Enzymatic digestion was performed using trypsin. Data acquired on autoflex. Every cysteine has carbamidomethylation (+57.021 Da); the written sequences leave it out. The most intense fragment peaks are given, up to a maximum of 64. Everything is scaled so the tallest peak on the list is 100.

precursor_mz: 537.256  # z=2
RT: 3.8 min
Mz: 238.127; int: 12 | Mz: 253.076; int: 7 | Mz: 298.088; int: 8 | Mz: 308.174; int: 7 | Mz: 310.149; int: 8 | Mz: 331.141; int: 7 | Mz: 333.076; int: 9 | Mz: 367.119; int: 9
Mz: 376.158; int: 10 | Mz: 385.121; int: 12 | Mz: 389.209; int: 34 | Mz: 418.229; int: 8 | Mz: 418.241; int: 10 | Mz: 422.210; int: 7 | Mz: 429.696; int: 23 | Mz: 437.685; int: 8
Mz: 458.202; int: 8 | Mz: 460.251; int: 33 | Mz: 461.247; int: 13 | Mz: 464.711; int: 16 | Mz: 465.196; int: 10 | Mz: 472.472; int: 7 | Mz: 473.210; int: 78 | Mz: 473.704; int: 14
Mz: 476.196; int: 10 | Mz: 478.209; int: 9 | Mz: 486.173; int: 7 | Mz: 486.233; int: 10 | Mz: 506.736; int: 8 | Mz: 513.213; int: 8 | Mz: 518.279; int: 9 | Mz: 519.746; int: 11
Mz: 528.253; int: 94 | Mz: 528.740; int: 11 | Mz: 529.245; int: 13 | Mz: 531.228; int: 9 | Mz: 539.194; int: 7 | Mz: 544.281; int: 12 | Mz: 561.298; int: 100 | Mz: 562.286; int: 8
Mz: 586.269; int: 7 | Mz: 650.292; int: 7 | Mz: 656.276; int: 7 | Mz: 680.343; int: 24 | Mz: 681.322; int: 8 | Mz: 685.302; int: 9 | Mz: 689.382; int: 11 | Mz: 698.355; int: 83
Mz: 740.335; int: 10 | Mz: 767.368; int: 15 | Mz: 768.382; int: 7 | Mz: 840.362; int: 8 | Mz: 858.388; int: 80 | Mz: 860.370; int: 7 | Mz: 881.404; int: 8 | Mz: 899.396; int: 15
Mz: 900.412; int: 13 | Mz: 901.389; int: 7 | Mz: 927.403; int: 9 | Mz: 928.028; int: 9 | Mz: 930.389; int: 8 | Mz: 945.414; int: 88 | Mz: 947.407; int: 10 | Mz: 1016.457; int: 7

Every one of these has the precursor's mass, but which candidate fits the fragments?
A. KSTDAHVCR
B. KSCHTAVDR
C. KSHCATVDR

B. Tally of matched b and y ions: 5 for A, 11 for B and 8 for C.

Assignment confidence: confident
Peak labels: 561.30 is y5 | 528.25 is p-H2O^2 | 945.41 is y8 | 698.36 is y6 | 858.39 is y7 | 473.21 is y8^2 | 389.21 is y3 | 460.25 is y4 | 680.34 is y6-H2O | 429.70 is y7^2 | 899.40 is b8 | 529.25 is p-NH3^2 iso1 | 528.74 is p-NH3^2 | 376.16 is b3 | 685.30 is b6 | 927.40 is y8-H2O | 513.21 is b4 | 681.32 is y6-NH3 | 840.36 is y7-H2O | 881.40 is b8-H2O | 310.15 is internal HTA | 486.17 is internal SCHT